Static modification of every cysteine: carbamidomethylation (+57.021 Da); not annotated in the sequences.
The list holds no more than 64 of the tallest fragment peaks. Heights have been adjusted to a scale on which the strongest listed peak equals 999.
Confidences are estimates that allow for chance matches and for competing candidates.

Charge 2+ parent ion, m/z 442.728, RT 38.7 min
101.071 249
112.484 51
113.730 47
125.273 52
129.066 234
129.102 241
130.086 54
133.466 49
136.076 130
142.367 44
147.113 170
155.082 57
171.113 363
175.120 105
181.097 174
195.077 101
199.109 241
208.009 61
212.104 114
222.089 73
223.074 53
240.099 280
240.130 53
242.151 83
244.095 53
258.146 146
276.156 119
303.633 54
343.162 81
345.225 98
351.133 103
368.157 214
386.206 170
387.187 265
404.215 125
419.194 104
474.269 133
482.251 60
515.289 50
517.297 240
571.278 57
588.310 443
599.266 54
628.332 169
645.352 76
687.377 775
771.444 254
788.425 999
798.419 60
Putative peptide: [-17.0265]-QQQLQEK
Match confidence: 99%
Modified residues: cyclisation to pyroglutamate on the N-terminus
Calculated monoisotopic mass: 883.4399 Da
Share of listed intensity explained: 36%
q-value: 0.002
From protein: Protein PET54 (PET54, P10834)
Residues: 43-49
Protein's organism: Saccharomyces cerevisiae
Order taken from the database: Q1-Q2
Matched peaks:
* 147.11 = y1 +K
* 276.16 = y2 +E
* 404.22 = y3 +Q
* 517.30 = y4 +L
* 645.35 = y5 +Q
* 240.10 = b2 +[-17.0265]-QQ
* 368.16 = b3 +Q
* 129.10 = y1-H2O
* 130.09 = y1-NH3
* 258.15 = y2-H2O
* 386.21 = y3-H2O
* 387.19 = y3-NH3
* 628.33 = y5-NH3
* 222.09 = b2-H2O
* 223.07 = b2-NH3
* 351.13 = b3-NH3
* 212.10 = a2
* 101.07 = imm. Q

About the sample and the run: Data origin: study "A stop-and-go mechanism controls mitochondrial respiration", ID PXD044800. Source species: Saccharomyces cerevisiae. Sample details: material: mitochondria. Proteolysis: trypsin. The peptides were measured on Orbitrap Exploris 480.